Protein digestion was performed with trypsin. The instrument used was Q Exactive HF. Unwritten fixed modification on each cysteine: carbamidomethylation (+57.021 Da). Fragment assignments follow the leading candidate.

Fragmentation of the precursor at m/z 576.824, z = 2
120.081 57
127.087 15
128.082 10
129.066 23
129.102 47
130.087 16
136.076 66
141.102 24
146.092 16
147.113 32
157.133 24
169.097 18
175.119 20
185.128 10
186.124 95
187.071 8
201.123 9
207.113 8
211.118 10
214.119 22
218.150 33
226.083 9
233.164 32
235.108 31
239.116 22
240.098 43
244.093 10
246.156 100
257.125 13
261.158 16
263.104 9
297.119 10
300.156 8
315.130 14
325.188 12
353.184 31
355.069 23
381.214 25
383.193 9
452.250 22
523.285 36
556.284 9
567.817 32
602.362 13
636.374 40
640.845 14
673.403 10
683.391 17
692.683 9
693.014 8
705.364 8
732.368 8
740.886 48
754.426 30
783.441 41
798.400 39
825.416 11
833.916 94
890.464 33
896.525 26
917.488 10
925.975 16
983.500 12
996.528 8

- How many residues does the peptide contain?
  It has 10 residues.

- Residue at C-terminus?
  K (lysine).

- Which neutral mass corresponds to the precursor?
  1151.633 Da. Working: subtract the proton mass 1.00728 from the m/z, then multiply by 2.

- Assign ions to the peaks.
  120.081	Imm-F
129.102	y1-H2O
130.087	y1-NH3
136.076	Imm-Y
147.113	y1
201.123	y2-NH3
218.150	y2
239.116	b2-H2O
240.098	b2-NH3
257.125	b2
353.184	b3-NH3
381.214	y3
452.250	y4
523.285	y5
567.817	precursor-H2O(2+)
636.374	y6
683.391	b6-H2O
754.426	b7-H2O
783.441	y7
896.525	y8
917.488	b8-H2O

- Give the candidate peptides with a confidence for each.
  QQLFLAAYAK (99%)

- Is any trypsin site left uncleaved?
  There are none.

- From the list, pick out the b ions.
  b2.

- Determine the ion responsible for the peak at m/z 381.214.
  Ion: y3. m/z: 381.214. Corresponds to the last 3 residues (YAK), charge 1+.

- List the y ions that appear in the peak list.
  y1, y2, y3, y4, y5, y6, y7 and y8.